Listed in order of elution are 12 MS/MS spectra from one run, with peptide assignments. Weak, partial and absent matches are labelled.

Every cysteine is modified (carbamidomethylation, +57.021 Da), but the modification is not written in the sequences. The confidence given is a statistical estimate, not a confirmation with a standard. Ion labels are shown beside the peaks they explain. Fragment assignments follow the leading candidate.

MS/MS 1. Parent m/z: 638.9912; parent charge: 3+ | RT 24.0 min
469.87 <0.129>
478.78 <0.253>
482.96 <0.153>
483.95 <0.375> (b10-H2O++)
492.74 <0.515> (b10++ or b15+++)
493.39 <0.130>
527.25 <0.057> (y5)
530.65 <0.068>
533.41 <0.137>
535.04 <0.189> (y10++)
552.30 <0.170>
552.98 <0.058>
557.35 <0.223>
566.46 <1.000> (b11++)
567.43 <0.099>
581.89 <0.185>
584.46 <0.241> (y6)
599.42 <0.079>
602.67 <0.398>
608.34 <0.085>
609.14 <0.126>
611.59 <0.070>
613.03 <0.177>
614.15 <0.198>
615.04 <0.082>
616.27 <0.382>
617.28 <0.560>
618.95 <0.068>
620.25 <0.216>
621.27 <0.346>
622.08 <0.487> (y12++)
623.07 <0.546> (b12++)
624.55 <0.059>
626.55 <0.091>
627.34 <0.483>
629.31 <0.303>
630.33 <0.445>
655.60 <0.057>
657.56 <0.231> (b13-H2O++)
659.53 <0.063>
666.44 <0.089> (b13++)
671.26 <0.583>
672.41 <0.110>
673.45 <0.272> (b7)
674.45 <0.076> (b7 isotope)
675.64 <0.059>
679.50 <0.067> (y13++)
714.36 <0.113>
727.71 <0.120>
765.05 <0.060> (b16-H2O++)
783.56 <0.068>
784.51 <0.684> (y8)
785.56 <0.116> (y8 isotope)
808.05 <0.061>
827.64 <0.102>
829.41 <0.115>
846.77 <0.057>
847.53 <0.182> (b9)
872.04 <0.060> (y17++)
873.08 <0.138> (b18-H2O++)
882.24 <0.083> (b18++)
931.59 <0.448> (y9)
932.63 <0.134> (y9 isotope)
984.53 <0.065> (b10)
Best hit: ATGPK(+6.02)PDSSHFISGSASEK(+6.02)
Confidence in the match: 0.99
Measured neutral mass: 1913.952 Da

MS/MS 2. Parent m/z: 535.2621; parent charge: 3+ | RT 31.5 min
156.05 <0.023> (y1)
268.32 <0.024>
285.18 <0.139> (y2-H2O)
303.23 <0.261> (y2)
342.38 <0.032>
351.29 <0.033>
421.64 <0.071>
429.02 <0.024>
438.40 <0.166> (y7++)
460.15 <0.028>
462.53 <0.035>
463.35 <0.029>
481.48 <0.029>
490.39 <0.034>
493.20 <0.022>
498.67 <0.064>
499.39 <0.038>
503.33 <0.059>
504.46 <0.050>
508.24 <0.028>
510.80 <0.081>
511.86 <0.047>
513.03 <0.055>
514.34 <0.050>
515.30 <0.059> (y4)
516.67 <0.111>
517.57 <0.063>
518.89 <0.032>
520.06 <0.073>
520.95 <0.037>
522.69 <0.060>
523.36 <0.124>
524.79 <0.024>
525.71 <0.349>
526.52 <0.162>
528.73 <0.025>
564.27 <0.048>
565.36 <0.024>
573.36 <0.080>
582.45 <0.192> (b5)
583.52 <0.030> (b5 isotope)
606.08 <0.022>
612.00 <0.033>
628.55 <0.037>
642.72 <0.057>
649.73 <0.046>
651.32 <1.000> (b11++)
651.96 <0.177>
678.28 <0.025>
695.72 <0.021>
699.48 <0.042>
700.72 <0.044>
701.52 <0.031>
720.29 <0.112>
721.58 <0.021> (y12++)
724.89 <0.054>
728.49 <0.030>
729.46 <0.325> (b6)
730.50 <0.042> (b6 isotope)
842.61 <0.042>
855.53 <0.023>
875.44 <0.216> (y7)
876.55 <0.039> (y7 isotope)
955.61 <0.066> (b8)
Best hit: R(+6.02)TGCTFPEK(+6.02)PDFH
Confidence in the match: 0.99
Measured neutral mass: 1602.764 Da

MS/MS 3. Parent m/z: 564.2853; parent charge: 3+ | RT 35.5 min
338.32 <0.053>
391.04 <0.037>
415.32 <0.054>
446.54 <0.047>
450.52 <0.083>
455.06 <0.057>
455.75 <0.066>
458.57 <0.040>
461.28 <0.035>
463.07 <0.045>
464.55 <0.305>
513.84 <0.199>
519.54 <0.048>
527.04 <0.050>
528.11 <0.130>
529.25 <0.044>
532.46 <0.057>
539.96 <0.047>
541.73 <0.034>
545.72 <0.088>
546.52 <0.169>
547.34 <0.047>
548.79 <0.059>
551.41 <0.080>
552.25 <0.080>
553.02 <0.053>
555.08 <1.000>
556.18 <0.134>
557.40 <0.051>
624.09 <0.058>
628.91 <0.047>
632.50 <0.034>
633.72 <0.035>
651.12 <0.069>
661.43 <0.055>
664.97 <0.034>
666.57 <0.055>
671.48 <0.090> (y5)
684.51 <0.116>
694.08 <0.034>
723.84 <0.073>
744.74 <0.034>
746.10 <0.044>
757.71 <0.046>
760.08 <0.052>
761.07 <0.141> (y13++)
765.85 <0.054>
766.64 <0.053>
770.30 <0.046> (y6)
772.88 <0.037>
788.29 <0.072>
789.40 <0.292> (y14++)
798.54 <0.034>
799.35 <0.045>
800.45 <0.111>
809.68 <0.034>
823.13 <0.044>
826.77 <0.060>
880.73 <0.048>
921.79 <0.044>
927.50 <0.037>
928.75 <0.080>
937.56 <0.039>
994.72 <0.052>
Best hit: LGAQAHPFVVDCSQR(+6.02)
Confidence in the match: 0.80
Other possibilities: something else (0.20)
Measured neutral mass: 1689.834 Da

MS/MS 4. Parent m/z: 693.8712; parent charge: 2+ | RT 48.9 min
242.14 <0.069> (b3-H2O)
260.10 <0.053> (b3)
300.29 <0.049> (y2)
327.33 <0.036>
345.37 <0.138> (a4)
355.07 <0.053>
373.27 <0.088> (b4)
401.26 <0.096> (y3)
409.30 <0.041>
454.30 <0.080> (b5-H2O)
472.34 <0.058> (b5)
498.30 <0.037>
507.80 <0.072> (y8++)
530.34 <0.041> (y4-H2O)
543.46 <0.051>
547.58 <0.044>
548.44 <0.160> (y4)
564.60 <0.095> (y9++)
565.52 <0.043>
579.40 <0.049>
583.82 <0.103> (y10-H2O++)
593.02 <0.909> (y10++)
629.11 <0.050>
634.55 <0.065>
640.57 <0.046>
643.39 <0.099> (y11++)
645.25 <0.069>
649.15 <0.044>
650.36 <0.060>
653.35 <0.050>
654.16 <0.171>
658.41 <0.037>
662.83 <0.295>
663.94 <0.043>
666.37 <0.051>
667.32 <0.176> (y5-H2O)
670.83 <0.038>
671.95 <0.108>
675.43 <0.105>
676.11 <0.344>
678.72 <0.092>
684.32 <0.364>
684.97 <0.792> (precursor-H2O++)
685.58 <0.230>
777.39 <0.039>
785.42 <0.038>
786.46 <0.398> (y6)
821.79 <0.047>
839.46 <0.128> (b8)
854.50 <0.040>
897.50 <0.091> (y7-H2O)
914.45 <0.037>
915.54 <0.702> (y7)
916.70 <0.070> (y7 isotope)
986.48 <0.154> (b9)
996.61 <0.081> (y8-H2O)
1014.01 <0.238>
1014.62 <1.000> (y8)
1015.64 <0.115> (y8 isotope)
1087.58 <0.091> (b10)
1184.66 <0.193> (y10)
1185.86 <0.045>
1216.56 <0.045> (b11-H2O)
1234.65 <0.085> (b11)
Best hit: TTGIVETHFTFK(+6.02)
Confidence in the match: 0.99
Measured neutral mass: 1385.728 Da

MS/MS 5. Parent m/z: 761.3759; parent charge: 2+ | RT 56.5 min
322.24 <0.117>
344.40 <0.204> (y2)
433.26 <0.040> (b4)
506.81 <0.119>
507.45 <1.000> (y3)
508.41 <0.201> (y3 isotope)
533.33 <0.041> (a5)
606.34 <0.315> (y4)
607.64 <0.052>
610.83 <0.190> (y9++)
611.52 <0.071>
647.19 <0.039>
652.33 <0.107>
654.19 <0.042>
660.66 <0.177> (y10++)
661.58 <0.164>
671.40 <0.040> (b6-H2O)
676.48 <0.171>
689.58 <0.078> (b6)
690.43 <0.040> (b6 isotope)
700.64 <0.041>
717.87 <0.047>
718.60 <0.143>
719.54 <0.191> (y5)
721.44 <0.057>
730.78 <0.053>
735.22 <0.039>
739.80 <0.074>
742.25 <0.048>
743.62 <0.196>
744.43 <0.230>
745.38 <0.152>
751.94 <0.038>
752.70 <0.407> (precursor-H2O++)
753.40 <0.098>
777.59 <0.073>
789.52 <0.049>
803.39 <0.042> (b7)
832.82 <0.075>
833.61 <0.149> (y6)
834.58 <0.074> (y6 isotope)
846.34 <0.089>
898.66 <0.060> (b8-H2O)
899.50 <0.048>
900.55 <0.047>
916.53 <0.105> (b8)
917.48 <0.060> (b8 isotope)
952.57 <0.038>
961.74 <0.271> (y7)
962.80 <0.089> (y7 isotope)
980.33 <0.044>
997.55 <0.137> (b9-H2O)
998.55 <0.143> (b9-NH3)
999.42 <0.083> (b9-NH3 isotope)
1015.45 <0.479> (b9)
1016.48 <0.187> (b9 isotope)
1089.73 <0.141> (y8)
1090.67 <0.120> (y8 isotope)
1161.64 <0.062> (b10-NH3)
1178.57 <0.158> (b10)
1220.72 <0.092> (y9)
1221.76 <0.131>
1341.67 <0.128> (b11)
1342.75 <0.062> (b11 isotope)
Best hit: DSVMQQNLVYYR(+6.02)
Confidence in the match: 0.99
Measured neutral mass: 1520.737 Da

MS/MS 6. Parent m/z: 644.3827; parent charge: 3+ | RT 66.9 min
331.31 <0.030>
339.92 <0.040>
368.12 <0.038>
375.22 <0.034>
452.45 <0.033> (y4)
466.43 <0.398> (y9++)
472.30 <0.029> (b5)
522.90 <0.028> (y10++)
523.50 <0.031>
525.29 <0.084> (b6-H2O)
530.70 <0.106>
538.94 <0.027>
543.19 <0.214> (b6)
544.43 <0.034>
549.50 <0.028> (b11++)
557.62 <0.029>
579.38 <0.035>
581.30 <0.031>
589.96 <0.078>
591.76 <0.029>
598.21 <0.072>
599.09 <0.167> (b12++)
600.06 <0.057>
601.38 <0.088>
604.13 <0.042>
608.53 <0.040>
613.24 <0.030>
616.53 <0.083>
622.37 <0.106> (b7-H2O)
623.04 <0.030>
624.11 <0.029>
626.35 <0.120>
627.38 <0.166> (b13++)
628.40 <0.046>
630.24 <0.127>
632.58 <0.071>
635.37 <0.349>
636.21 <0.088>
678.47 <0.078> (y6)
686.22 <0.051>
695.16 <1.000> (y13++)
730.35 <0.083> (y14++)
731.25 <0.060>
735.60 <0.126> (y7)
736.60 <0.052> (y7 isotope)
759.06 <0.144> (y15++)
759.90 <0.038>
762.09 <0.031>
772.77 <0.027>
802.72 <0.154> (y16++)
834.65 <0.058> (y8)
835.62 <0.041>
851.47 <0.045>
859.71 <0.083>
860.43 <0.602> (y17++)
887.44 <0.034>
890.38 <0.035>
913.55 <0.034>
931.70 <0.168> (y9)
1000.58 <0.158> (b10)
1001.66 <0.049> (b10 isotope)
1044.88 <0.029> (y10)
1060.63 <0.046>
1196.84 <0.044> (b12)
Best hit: VLDSGAPIK(+6.02)IPVGPETLGR(+6.02)
Confidence in the match: 0.99
Measured neutral mass: 1930.126 Da

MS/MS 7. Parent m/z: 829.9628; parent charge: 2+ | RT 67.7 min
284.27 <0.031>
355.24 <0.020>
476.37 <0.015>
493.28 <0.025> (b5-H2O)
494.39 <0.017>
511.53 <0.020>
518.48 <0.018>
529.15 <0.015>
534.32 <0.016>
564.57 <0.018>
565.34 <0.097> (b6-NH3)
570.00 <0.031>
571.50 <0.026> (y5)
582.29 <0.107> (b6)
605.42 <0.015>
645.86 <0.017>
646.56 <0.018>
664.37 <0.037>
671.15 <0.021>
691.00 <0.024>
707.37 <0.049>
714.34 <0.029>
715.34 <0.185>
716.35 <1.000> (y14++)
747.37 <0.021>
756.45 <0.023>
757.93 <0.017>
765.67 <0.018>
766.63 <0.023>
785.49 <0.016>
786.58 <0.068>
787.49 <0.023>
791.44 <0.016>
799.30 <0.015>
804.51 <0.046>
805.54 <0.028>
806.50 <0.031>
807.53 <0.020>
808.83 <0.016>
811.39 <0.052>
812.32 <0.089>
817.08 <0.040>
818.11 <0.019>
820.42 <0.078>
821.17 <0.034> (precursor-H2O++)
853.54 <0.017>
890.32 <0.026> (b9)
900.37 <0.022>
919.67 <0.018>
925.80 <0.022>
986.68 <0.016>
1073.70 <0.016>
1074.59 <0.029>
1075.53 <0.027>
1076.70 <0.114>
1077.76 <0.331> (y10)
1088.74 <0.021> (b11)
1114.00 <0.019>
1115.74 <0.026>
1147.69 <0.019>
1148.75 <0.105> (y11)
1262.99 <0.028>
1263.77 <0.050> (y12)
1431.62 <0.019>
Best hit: LNPADAPNPVVFVATK(+6.02)
Confidence in the match: 0.85
Other possibilities: something else (0.15)
Measured neutral mass: 1657.911 Da

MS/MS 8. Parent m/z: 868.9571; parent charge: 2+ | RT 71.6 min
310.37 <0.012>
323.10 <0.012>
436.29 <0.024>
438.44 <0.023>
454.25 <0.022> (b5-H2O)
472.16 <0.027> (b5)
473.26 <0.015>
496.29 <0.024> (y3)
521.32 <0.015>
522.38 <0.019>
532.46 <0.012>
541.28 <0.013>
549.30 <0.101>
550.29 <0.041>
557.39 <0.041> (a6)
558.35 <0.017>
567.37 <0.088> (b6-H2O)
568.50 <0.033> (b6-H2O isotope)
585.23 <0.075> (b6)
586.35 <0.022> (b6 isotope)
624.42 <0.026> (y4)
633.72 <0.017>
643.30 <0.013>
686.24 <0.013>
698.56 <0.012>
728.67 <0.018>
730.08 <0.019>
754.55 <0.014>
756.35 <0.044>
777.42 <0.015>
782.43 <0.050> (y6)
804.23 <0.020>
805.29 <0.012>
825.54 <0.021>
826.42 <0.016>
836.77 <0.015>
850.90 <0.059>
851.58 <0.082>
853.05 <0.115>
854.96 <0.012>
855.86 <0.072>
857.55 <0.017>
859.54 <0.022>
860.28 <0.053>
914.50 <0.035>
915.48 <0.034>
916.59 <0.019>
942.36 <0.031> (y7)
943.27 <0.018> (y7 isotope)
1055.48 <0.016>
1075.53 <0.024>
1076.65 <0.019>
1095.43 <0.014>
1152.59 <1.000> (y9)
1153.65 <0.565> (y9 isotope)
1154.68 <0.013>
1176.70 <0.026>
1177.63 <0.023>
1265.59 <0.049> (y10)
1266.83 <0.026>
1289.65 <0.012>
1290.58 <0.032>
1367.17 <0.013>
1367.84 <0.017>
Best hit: LLGSTIPLCSAQWER(+6.02)
Confidence in the match: 0.99
Measured neutral mass: 1735.900 Da

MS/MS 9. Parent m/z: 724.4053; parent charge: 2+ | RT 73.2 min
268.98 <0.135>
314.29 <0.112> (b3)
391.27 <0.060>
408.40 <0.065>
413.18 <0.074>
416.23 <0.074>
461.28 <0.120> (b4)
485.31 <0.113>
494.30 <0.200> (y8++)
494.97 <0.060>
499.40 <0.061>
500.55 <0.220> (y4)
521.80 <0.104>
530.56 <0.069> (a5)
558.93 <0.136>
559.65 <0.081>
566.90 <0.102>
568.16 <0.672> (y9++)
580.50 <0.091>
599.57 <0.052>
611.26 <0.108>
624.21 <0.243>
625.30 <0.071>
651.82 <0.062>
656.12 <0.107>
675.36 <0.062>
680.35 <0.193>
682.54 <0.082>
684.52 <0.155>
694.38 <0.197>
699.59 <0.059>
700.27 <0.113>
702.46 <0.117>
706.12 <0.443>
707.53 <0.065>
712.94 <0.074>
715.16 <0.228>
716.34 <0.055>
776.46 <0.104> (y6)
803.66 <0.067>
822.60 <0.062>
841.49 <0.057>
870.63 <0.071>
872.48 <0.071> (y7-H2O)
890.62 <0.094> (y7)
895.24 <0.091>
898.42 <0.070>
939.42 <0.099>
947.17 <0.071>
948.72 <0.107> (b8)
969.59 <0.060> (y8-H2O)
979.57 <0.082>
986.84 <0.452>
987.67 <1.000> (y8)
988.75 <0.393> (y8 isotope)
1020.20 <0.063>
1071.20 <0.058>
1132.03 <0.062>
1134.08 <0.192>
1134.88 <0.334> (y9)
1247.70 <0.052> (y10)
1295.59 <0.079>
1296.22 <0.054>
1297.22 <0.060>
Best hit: SLIFPNFEPLHK(+6.02)
Confidence in the match: 0.99
Measured neutral mass: 1446.796 Da

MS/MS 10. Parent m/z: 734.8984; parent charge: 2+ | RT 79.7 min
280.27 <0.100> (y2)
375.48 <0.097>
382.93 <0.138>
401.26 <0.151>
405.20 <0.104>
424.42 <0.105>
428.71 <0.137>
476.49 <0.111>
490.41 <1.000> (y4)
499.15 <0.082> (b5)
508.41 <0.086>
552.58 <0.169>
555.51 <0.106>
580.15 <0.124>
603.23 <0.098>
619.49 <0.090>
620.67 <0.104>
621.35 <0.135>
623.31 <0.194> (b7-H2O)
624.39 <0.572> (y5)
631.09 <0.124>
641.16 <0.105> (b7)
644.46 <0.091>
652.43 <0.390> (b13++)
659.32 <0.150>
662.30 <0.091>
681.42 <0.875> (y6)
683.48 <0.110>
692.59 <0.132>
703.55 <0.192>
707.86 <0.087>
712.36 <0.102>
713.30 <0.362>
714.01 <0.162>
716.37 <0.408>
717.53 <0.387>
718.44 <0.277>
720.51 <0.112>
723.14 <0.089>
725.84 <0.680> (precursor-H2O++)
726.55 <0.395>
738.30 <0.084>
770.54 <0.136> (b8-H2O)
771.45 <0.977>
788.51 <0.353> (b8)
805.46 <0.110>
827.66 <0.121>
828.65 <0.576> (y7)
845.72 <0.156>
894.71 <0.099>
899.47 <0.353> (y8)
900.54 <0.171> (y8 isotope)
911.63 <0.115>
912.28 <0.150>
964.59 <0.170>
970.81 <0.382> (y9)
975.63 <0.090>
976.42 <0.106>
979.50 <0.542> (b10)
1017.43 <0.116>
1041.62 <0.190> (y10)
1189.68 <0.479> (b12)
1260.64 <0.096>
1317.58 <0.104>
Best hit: EANLAAAFGK(+6.02)PINF
Confidence in the match: 0.99
Measured neutral mass: 1467.782 Da

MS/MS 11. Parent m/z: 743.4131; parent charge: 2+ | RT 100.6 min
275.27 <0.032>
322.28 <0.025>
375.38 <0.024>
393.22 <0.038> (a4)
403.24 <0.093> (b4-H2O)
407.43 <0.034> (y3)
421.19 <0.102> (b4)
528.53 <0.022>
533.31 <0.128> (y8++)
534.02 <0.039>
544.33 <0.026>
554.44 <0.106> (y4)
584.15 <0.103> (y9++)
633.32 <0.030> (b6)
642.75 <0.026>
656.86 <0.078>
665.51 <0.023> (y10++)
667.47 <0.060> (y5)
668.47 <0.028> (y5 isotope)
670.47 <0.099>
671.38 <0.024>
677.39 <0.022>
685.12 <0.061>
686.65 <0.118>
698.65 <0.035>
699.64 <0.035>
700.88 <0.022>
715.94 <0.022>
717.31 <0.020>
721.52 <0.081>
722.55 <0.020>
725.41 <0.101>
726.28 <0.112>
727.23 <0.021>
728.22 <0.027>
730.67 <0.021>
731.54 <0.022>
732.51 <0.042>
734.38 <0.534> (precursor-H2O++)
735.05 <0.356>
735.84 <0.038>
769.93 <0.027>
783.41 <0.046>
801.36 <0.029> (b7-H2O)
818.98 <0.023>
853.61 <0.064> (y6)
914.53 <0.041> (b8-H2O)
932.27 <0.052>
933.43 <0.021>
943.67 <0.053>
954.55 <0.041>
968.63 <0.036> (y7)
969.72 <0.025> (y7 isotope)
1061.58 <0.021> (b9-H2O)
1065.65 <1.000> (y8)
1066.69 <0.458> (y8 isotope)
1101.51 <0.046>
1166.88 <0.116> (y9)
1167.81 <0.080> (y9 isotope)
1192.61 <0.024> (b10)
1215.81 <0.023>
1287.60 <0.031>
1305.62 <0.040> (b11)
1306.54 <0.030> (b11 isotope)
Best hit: VGYTPDWIFLLR(+6.02)
Confidence in the match: 0.99
Measured neutral mass: 1484.812 Da

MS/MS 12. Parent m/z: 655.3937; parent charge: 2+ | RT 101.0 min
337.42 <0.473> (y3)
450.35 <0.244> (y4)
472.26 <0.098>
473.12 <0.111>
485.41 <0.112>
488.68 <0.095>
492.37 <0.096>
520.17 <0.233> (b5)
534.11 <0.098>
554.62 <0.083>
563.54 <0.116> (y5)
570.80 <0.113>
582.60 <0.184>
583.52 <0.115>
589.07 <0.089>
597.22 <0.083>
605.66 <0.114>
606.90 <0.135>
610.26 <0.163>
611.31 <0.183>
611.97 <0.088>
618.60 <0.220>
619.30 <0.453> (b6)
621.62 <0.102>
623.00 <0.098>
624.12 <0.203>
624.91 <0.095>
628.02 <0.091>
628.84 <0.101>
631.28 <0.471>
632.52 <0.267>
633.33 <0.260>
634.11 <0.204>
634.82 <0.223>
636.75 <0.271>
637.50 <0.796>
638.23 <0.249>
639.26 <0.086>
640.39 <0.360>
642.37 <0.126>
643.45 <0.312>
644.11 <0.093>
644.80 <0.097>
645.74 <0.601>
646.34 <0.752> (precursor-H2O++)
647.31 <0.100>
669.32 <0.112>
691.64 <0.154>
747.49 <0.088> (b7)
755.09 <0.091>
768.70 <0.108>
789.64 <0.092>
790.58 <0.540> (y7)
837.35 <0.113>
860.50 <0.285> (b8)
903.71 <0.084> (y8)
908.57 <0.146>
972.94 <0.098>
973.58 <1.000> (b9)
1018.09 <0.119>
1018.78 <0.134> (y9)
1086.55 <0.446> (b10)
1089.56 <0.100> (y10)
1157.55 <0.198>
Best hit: GYADIVQLLLAK(+6.02)
Confidence in the match: 0.99
Measured neutral mass: 1308.773 Da

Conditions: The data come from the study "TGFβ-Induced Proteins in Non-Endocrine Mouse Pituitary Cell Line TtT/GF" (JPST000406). Source species: Mus musculus. TtT/GF cells SILAC-labelled (light Arg/Lys vs 13C6 Arg/Lys); vehicle (light) mixed with TGFβ or SB431542 (heavy) samples; proteins fractionated into about 24 fractions; LC-MS/MS on LTQ Orbitrap. Conditions of this sample: strain: TtT/GF; material: cultured cells; silac mix: vehicle (light) and SB431542 TGFβ receptor I inhibitor (heavy); fraction: fraction 22. Digestion was done with trypsin. Instrument: LTQ Orbitrap. Fragment tolerance: 0.5 m/z.